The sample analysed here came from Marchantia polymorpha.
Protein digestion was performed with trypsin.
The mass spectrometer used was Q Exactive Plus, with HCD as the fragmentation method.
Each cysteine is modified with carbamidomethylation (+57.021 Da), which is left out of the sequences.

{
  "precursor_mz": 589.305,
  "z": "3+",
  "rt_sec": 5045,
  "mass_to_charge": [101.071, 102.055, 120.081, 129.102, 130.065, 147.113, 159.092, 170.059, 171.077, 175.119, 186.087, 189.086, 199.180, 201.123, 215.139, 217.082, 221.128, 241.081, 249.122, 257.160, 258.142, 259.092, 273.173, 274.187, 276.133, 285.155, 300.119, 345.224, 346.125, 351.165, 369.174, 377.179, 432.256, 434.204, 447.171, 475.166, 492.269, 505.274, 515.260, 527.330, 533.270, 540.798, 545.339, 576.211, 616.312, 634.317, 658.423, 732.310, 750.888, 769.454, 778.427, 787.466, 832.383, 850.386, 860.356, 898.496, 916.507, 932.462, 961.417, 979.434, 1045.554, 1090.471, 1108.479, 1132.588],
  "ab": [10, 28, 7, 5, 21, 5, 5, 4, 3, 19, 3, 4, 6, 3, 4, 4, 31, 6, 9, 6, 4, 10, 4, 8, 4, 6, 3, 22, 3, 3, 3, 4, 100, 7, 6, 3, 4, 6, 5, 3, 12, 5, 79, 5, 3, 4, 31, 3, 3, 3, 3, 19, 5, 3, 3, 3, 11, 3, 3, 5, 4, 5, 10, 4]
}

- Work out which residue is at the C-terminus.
  R, arginine.

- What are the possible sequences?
  TFQGVTSEEELLSAVR
ID confidence: 99%

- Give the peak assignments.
  * 101.071 = Imm-Q
* 102.055 = Imm-E
* 120.081 = Imm-F
* 171.077 = int. TS-H2O
* 175.119 = y1
* 186.087 = int. QG
* 189.086 = int. TS
* 201.123 = int. VT
* 217.082 = int. SE
* 221.128 = a2
* 241.081 = int. EE-H2O
* 249.122 = b2
* 257.160 = y2-NH3
* 258.142 = int. GVT
* 259.092 = int. EE
* 273.173 = y5++
* 274.187 = y2
* 276.133 = int. FQ
* 285.155 = int. QGV
* 345.224 = y3
* 346.125 = int. SEE
* 377.179 = b3
* 432.256 = y4
* 434.204 = b4
* 447.171 = int. TSEE
* 475.166 = int. SEEE
* 505.274 = a5
* 515.260 = b5-H2O
* 527.330 = y5-H2O
* 533.270 = b5
* 545.339 = y5
* 616.312 = b6-H2O
* 634.317 = b6
* 658.423 = y6
* 769.454 = y7-H2O
* 787.466 = y7
* 832.383 = b8-H2O
* 850.386 = b8
* 898.496 = y8-H2O
* 916.507 = y8
* 961.417 = b9-H2O
* 979.434 = b9
* 1045.554 = y9
* 1090.471 = b10-H2O
* 1108.479 = b10
* 1132.588 = y10

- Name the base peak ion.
  m/z 432.256 is identified as y4, representing the last 4 residues (SAVR), charge 1+.

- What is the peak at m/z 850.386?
  m/z 850.386 is labelled b8, which refers to the first 8 residues (TFQGVTSE), charge 1+.

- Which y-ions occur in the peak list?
  y1, y2, y3, y4, y5, y6, y7, y8, y9 and y10.